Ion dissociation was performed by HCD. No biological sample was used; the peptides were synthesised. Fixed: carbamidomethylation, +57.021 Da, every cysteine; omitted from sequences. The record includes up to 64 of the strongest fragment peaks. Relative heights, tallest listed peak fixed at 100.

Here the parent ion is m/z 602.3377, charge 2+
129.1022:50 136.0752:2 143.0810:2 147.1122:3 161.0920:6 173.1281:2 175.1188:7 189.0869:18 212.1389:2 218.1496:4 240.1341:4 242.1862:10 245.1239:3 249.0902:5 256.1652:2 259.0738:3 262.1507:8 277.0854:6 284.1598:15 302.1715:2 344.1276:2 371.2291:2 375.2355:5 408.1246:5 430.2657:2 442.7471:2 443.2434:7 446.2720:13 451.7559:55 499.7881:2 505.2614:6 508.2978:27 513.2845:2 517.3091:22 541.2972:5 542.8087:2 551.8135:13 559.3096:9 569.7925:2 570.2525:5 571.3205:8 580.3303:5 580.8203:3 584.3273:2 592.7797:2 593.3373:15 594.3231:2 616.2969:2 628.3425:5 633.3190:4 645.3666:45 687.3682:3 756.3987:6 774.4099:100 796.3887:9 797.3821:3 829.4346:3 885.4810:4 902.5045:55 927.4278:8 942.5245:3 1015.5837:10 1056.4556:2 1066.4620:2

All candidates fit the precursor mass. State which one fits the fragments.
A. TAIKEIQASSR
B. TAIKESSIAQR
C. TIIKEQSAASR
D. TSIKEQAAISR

D, TSIKEQAAISR.

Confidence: confident
Ion assignments: y1 +R = 175.12; y2 +S = 262.15; y3 +I = 375.24; y4 +A = 446.27; y5 +A = 517.31; y6 +Q = 645.37; y7 +E = 774.41; y8 +K = 902.50; y8++ = 451.76; y9 +I = 1015.58; y9++ = 508.30; y10++ +S = 551.81; b2 +TS = 189.09; b3 +I = 302.17; b4 +K = 430.27; b5 +E = 559.31; b6 +Q = 687.37; b8 +AA = 829.43; b9 +I = 942.52; y2-NH3 = 245.12; y6-NH3 = 628.34; y7-H2O = 756.40; y8-NH3 = 885.48; y8-H2O++ = 442.75; y8-NH3++ = 443.24; y9-NH3++ = 499.79; y10-H2O++ = 542.81; b3-H2O = 284.16; b5-H2O = 541.30; a2 = 161.09; p-H2O++ = 593.34; int AA = 143.08; int IK = 242.19; int AAI = 256.17; int IKE = 371.23